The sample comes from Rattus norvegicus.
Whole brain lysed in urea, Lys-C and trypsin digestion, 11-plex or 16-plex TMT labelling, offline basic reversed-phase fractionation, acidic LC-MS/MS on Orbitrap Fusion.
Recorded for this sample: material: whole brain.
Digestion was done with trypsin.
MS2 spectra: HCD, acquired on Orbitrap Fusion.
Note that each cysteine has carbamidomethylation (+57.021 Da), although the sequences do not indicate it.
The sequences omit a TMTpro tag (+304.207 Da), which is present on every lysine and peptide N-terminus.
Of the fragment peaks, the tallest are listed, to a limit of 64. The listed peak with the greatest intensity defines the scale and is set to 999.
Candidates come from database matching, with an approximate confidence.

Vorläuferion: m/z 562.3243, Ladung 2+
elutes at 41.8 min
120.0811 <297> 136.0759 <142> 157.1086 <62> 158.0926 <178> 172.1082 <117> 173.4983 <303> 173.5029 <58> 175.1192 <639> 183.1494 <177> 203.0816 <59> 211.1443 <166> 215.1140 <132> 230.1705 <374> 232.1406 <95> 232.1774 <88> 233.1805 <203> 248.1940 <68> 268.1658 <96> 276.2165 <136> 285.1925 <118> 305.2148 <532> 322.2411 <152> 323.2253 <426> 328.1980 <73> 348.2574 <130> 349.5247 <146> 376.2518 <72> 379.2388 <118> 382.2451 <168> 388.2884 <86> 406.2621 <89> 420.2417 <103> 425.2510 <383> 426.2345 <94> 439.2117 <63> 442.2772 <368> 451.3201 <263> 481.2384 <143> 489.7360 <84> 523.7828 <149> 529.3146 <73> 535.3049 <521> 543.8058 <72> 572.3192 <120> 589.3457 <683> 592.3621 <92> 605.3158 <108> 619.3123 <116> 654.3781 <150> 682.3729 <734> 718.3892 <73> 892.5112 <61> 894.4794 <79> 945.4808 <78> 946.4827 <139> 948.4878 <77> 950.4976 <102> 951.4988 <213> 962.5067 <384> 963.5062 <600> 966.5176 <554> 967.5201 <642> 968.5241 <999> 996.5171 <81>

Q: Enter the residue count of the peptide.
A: It contains 7 residues.

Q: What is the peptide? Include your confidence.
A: TEFPLGR [90%]

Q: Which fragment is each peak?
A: imm F (120.0811); y_1-H2O (157.1086); y_1-NH3 (158.0926); y_1 (175.1192); y_2-NH3 (215.1140); y_2 (232.1406); int PLG (268.1658); cleaved tag (305.2148); y_3-NH3 (328.1980); b_1 (406.2621); y_4-NH3 (425.2510); y_4 (442.2772); b_2 (535.3049); y_5-NH3 (572.3192); y_5 (589.3457); a_3 (654.3781); b_3 (682.3729); y_6 (718.3892); b_5 (892.5112)